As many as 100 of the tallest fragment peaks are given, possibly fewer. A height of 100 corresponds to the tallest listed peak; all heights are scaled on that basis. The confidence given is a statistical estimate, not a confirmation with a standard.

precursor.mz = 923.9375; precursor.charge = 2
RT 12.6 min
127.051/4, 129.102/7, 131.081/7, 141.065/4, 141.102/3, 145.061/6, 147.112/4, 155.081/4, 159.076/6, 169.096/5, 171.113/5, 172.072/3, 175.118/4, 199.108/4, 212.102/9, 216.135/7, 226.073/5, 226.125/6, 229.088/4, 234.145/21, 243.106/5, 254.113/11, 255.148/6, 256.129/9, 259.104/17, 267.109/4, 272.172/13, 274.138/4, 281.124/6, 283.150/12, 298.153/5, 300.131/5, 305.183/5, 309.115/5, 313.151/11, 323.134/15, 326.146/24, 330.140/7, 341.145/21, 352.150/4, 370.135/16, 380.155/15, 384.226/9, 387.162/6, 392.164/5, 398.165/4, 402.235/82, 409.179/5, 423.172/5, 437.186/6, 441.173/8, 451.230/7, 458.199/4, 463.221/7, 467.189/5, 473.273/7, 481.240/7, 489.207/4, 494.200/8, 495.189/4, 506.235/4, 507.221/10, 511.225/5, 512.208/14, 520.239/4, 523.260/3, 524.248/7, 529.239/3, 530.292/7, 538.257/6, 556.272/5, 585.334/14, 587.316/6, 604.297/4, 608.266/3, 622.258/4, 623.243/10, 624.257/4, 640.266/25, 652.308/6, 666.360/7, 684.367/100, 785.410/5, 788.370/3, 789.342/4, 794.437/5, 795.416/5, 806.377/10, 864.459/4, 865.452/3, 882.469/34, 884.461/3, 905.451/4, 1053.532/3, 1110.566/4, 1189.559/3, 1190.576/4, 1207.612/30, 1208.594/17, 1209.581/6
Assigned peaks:
internal-SG-H2O	127.05
y1-H2O	129.10
internal-AS-CO	131.08
internal-AS-H2O	141.07
internal-AP-CO	141.10
internal-SG	145.06
y1	147.11
a2	155.08
internal-AS	159.08
internal-AP	169.10
internal-PT-CO	171.11
internal-GN	172.07
internal-PT	199.11
internal-NP	212.10
y2-H2O	216.14
y2	234.15
internal-NQ	243.11
b3	254.11
internal-TPG	256.13
internal-SGN	259.10
internal-GNQ	300.13
y3	305.18
a4	313.15
b4-H2O	323.13
internal-PGGN	326.15
internal-ASGN	330.14
b4	341.15
b5-H2O	380.16
y4-H2O	384.23
internal-SGNQ	387.16
b5	398.17
y4	402.24
internal-PGGAPA	451.23
y5	473.27
internal-PTPGGA	481.24
b6-H2O	494.20
b6-NH3	495.19
b6	512.21
internal-PGGNPT	524.25
y6	530.29
y7	587.32
y14^2+	604.30
b7-H2O	622.26
b7-NH3	623.24
b7	640.27
y8-H2O	666.36
y8	684.37
y9	785.41
y18-H2O^2+	788.37
y10-H2O	864.46
y10-NH3	865.45
y10	882.47
y12	1053.53
y13	1110.57
y14-NH3	1190.58
y14	1207.61
Proposed peptide: [Gln->pyro-Glu]-QAASGNQPGGNPTPGGAPASK (0.99)
Formula: C76H119N25O29
Precursor mass error: -0.1 ppm
Share of listed intensity explained: 71%
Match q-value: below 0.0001
Residues the ladder does not order: Q1-A3, G10-N11

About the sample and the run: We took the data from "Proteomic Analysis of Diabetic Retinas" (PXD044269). The biological source of the sample is Mus musculus. The sample: strain: C57BL/6J; material: retina; extract: global proteome (no glycan enrichment). The digesting enzyme was trypsin. Instrument: LTQ Orbitrap Velos, HCD.